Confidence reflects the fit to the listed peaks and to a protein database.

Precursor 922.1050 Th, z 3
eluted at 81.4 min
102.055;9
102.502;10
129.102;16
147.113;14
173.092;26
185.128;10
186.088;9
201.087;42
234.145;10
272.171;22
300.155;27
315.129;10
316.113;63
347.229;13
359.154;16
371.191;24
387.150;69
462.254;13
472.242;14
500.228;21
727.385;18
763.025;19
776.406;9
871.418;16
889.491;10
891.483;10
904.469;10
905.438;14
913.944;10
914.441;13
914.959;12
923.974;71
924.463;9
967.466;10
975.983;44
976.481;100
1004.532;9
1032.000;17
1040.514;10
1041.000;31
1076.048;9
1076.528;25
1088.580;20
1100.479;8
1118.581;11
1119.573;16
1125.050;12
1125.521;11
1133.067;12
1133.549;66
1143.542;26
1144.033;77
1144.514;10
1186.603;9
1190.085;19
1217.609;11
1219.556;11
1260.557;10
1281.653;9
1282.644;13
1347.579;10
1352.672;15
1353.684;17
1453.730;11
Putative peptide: AEDAINAEPLC[Carbamidomethyl]EVAYNN[Deamidated]KEGIDLSK - strong; or AEDAINAEPLC[Carbamidomethyl]EVAYN[Deamidated]NKEGIDLSK - very weak
Positional isomers that this scan does not fully resolve.
Modifications: carbamidomethylation on C11 and deamidation on N17 | Molecular formula: C117H186N30O45S | Explained intensity: 47% | Bonds covered: 15 of 24 | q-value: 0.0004 | Order not fixed by the main ion series: A1-E2, N6-A7, P9-V13, K18-I21
Fragment matches for the first candidate:
y17++ iso1	976.481
b4	387.150
b3	316.113
y17++	975.983
b2	201.087
internal DAI	300.155
a2	173.092
b5	500.228
y12 iso1	1353.684
y18-NH3++	1032.000
a4	359.154
y1-H2O	129.102
y12	1352.672
a5	472.242
y1	147.113
y3	347.229
y4	462.254
y10	1118.581
y2	234.145
y8	889.491
y18++	1040.514
y17-NH3++	967.466
internal NAE	315.129
y11	1281.653
y9	1004.532
E immonium	102.055

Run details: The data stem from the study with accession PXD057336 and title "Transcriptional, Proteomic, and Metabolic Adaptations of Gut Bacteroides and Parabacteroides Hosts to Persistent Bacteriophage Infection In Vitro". Cleaved with trypsin. Recorded with HCD fragmentation (instrument: Orbitrap Exploris 480).